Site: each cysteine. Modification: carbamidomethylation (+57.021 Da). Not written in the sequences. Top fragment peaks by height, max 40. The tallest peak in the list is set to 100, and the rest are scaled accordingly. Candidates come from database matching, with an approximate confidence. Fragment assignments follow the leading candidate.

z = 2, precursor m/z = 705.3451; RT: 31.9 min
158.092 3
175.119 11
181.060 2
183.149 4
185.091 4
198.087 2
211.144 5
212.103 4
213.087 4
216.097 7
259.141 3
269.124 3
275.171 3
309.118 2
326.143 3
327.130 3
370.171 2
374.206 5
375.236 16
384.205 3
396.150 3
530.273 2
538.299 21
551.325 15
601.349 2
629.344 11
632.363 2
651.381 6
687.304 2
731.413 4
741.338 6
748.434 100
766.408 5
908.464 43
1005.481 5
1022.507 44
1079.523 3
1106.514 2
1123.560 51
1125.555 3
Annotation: 175.12 = y1; 375.24 = y3; 538.30 = y4; 651.38 = y5; 748.43 = y6; 908.46 = y7; 1022.51 = y8; 1123.56 = y9; 158.09 = y1-NH3; 731.41 = y6-NH3; 1005.48 = y8-NH3; 269.12 = b3-H2O; 370.17 = b4-H2O; 259.14 = a3; 183.15 = internal-PL-CO; 198.09 = internal-SQ-H2O; 211.14 = internal-PL; 216.10 = internal-SQ; 374.21 = internal-PLY
Leading candidate: ASQTNCPLYVTR [99%]
Calculated mass: 1408.6769 Da; Matched intensity: 80%; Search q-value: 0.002; Observed mass: 1408.676 Da; Order not fixed by the main ion series: A1-Q3, V10-T11

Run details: Conditions of this sample: organism: Carassius carassius. Proteins were digested with trypsin. Instrument = Q Exactive.